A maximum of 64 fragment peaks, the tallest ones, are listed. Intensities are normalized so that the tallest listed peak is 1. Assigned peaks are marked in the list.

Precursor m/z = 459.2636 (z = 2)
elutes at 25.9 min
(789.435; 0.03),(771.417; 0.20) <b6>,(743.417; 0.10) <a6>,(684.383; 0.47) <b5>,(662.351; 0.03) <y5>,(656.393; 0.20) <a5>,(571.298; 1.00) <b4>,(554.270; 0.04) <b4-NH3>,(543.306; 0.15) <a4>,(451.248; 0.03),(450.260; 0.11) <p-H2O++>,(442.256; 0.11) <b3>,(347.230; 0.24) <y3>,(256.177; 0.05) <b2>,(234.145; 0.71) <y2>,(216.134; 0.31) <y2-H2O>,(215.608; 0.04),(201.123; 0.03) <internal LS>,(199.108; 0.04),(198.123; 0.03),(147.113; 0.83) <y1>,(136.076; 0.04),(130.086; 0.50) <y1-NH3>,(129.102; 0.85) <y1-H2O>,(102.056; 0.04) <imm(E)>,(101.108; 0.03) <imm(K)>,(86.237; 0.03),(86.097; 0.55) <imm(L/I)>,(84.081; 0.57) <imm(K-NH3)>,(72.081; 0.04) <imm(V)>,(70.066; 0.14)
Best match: RVWELSK - 98%
Modified residues: none
Elemental formula: C42H68N12O11
Monoisotopic mass: 916.5131 Da
Explained intensity: 95%
Precursor neutral mass: 916.513 Da
Order taken from the database: R1-V2

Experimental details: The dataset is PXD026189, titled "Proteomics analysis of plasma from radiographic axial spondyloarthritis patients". The sample was obtained from Homo sapiens. Recorded for this sample: material: depleted plasma; treatment: adalimumab; clinical group: axial spondyloarthritis, non-responder. Protease: trypsin. Spectra were acquired on Q Exactive HF.